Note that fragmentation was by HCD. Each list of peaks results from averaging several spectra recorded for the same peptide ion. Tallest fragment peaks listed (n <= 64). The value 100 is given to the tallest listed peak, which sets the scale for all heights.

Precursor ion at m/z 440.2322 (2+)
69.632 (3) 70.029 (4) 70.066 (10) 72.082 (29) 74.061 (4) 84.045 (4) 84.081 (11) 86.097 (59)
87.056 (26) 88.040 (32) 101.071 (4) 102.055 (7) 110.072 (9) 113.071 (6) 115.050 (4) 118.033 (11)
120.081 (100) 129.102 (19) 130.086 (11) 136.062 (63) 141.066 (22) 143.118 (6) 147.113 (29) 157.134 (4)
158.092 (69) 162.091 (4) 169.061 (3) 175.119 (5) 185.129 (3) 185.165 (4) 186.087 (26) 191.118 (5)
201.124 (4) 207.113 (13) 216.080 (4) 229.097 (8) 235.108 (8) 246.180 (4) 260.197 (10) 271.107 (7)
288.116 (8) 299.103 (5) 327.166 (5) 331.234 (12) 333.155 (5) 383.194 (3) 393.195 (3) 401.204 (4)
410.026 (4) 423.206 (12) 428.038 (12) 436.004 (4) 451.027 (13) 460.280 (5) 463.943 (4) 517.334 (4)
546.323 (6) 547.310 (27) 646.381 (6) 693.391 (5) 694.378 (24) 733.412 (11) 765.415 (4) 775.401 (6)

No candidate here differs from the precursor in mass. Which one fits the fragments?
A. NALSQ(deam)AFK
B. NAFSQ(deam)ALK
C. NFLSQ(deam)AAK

The answer is B.

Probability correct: 99%
Explained peaks:
- 120.081: F immonium
- 158.092: a(2)
- 86.097: L/I immonium
- 147.113: y(1)
- 547.310: y(5)
- 186.087: b(2)
- 87.056: a(1)
- 694.378: y(6)
- 129.102: y(1)-H2O
- 207.113: internal FS-CO
- 331.234: y(3)
- 130.086: y(1)-NH3
- 84.081: K-NH3 immonium
- 260.197: y(2)
- 288.116: internal SQ(deam)A
- 235.108: internal FS
- 460.280: y(4)
- 333.155: b(3)
- 157.134: internal AL-CO
- 765.415: y(7)
- 401.204: internal SQ(deam)AL
- 169.061: b(2)-NH3
- 185.129: internal AL